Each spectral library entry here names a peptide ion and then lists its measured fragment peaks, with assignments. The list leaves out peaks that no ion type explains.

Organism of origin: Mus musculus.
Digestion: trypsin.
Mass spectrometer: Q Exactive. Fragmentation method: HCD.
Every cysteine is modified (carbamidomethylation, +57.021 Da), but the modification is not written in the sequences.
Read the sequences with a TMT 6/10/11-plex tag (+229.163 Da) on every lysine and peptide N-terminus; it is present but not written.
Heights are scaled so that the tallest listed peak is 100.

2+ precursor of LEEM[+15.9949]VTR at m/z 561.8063
102.055/3 [E immonium];112.087/6 [R-NH3 immonium];157.109/2 [y1-H2O];158.093/13 [y1-NH3];175.119/41 [y1];230.170/54 [tag ion];259.140/13 [y2-NH3];276.167/4 [y2]
315.260/8 [a1];343.254/9 [b1];358.208/2 [y3-NH3];444.301/4 [a2];458.273/13 [y4-CH4SO];472.298/15 [b2];529.806/100 [p-CH4SO++];573.344/7 [a3]
587.319/11 [y5-CH4SO];601.340/20 [b3];651.317/3 [y5];684.377/23 [b4-CH4SO];716.359/5 [y6-CH4SO];748.375/3 [b4];783.446/8 [b5-CH4SO]
Certainty: almost certain

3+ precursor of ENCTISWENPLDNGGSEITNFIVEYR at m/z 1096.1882
102.055/3 [E immonium];112.087/3 [R-NH3 immonium];120.081/5 [F immonium];136.076/12 [Y immonium];157.108/3 [y1-H2O];158.092/14 [y1-NH3];159.092/38 [W immonium];172.071/4 [internal NG]
175.119/54 [y1];183.149/25 [internal PL-CO];199.071/5 [internal SE-H2O];201.123/3 [internal IS];211.144/11 [internal PL];212.103/4 [internal NP];216.098/7 [internal TN];217.082/3 [internal SE]
226.082/7 [internal EN-H2O];229.118/4 [internal LD];230.170/22 [tag ion];244.092/3 [internal EN];246.124/11 [internal SW-CO];256.108/3 [internal SW-H2O];274.118/16 [internal SW];316.128/4 [internal WE]
321.155/12 [y2-NH3];325.187/3 [internal NPL];326.171/30 [internal PLD];331.218/4 [a1];338.182/100 [y2];359.212/11 [b1];363.165/5 [internal TNF];375.202/3 [internal NFI]
403.160/3 [internal SWE];440.214/11 [internal NPLD];449.214/8 [y3-H2O];450.193/4 [y3-NH3];467.224/46 [y3];473.255/11 [b2];497.234/5 [internal PLDNG];566.293/43 [y4]
605.291/8 [a3];633.286/13 [b3];679.376/19 [y5];706.338/11 [a4];716.322/10 [b4-H2O];734.333/34 [b4];819.422/11 [a5];826.444/10 [y6]
829.404/6 [b5-H2O];847.418/38 [b5];916.438/19 [b6-H2O];934.449/22 [b6];940.487/9 [y7];1041.535/18 [y8];1102.515/4 [b7-H2O];1120.525/4 [b7]
1154.621/6 [y9];1249.573/7 [b8];1283.665/3 [y10];1363.611/8 [b9]
Certainty: almost certain

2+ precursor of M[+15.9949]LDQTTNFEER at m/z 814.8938
102.055/3 [E immonium];112.087/10 [R-NH3 immonium];120.081/14 [F immonium];158.093/13 [y1-NH3];175.119/78 [y1];230.171/100 [tag ion];286.151/3 [y2-H2O];287.135/6 [y2-NH3]
304.162/54 [y2];377.207/7 [b1];426.292/13 [b2-CH4SO];433.205/2 [y3];541.319/72 [b3-CH4SO];669.375/13 [b4-CH4SO];694.316/3 [y5];770.427/8 [b5-CH4SO]
782.896/55 [p-CH4SO++];783.395/87 [p-CH4SO++ M+1];795.362/7 [y6];871.469/3 [b6-CH4SO];985.516/11 [b7-CH4SO];986.519/12 [b7-CH4SO M+1];1006.456/3 [y8-H2O];1007.450/11 [y8-NH3]
1024.474/22 [y8];1025.472/26 [y8 M+1];1132.585/3 [b8-CH4SO];1139.497/3 [y9];1252.580/7 [y10];1253.586/8 [y10 M+1]
Certainty: almost certain

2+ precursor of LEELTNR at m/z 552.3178
102.056/7 [E immonium];112.087/15 [R-NH3 immonium];157.109/6 [y1-H2O];158.093/21 [y1-NH3];175.119/71 [y1];230.171/100 [tag ion];272.136/17 [y2-NH3];289.162/2 [y2]
315.260/20 [a1];343.254/24 [b1];372.177/4 [internal EEL];373.183/6 [y3-NH3];390.210/5 [y3];444.302/6 [a2];472.293/29 [b2];486.267/5 [y4-NH3]
503.295/23 [y4];543.311/4 [p-H2O++];543.806/12 [p-NH3++];573.345/15 [a3];583.330/2 [b3-H2O];601.340/78 [b3];614.325/2 [y5-H2O];632.336/18 [y5]
686.430/8 [a4];714.424/27 [b4];761.377/11 [y6];797.464/10 [b5-H2O];815.476/8 [b5]
Certainty: almost certain